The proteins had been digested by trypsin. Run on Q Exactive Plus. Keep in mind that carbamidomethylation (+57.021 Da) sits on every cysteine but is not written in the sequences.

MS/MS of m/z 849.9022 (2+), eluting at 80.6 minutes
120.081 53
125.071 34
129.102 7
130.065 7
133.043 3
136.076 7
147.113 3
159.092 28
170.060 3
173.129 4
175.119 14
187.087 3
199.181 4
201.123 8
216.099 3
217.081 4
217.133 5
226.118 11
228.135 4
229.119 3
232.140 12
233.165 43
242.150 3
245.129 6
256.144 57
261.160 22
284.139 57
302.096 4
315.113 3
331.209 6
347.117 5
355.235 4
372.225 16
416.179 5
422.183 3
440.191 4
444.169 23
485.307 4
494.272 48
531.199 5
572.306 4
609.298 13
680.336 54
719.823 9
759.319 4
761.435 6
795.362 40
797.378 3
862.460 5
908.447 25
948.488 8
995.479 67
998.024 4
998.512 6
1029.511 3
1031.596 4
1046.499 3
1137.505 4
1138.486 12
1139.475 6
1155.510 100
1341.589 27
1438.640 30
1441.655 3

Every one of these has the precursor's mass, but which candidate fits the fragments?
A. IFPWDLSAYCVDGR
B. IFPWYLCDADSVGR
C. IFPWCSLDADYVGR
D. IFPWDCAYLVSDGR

C: IFPWCSLDADYVGR.

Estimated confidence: firm
Fragment matches: 1155.51 y10, 995.48 y9, 256.14 PW-CO internal, 284.14 PW internal, 680.34 y6, 120.08 immonium F, 494.27 y4, 233.17 a2, 795.36 y7, 1438.64 y12, 159.09 immonium W, 1341.59 y11, 908.45 y8, 444.17 PWC internal, 261.16 b2, 175.12 y1, 609.30 y5, 232.14 y2, 1138.49 y10-NH3, 719.82 y12²⁺, 201.12 SL internal, 136.08 immonium Y, 331.21 y3, 245.13 FP internal, 347.12 WC internal, 217.13 FP-CO internal, 531.20 PWCS internal, 302.10 DAD internal, 1137.51 y10-H2O, 173.13 SL-CO internal, 133.04 immonium C(cam), 229.12 LD internal